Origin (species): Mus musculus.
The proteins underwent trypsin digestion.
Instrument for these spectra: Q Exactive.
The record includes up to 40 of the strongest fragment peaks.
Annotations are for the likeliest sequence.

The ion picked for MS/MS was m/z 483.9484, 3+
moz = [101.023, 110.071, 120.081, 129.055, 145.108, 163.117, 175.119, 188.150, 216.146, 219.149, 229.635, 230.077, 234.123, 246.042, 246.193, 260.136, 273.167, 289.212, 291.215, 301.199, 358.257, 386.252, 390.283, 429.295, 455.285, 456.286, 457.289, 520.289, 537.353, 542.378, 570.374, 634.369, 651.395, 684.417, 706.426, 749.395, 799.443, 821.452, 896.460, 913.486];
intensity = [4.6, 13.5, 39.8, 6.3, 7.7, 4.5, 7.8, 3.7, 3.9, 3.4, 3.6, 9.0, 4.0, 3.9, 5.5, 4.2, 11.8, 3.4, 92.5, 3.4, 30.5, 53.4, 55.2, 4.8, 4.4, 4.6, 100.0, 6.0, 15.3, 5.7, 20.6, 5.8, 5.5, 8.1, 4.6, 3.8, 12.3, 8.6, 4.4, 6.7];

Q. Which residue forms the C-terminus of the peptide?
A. Lysine, symbol K.

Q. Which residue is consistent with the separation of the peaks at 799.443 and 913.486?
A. Spacing 114.043 -> asparagine (N), residue mass 114.043.

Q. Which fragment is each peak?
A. 120.081 (immonium F) | 145.108 (intact tag) | 188.150 (a1) | 216.146 (b1) | 230.077 (ND internal) | 273.167 (b2) | 291.215 (y1) | 358.257 (a3) | 386.252 (b3) | 390.283 (y2) | 429.295 (a4) | 457.289 (b4) | 537.353 (y3) | 542.378 (a5) | 570.374 (b5) | 634.369 (y4-NH3) | 651.395 (y4) | 684.417 (b6) | 749.395 (y5-NH3) | 799.443 (b7) | 896.460 (b8-NH3) | 913.486 (b8)

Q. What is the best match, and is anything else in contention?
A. [iTRAQ4plex]-AGIALNDNFVK[iTRAQ4plex]
Certainty: 0.99
Other possibilities: none in contention

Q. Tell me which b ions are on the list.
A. b1, b2, b3, b4, b5, b6, b7 and b8.

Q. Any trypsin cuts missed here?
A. Missed sites: 0.

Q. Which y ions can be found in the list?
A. y1, y2, y3 and y4.